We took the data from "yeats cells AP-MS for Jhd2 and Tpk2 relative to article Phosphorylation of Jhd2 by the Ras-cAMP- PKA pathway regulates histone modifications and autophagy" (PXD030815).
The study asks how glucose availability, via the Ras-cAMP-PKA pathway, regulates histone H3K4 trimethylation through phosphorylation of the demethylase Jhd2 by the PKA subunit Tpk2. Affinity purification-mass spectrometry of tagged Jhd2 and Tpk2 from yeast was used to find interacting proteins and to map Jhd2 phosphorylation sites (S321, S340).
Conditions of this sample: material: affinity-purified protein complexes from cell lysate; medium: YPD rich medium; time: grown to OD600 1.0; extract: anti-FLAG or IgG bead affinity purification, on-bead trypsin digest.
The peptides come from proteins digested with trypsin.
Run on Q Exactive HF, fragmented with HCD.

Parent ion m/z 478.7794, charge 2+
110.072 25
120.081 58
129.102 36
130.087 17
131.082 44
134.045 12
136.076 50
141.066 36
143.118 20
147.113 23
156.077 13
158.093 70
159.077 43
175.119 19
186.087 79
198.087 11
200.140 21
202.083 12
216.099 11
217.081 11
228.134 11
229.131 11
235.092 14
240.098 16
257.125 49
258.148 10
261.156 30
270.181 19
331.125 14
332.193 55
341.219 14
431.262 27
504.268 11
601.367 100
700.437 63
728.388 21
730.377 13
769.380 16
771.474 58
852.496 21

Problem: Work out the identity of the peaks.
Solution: 147.113 -> y1 | 261.156 -> y3 | 332.193 -> y4 | 431.262 -> y5 | 601.367 -> y7 | 700.437 -> y8 | 771.474 -> y9 | 186.087 -> b2 | 257.125 -> b3 | 129.102 -> y1-H2O | 130.087 -> y1-NH3 | 240.098 -> b3-NH3 | 158.093 -> a2 | 229.131 -> a3 | 228.134 -> int AVG | 270.181 -> int VGL | 341.219 -> int AVGL

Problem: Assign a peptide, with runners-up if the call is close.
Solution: NAAVGLVAGGK, 99%

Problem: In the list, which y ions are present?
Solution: y1, y3, y4, y5, y7, y8 and y9.

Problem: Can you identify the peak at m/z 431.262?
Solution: Peak m/z 431.262 -> y5: the last 5 residues (VAGGK), charge 1+.

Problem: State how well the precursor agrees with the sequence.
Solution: Error -0.9 ppm vs. calculated m/z 478.7798.

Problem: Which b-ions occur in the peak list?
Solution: b2 and b3.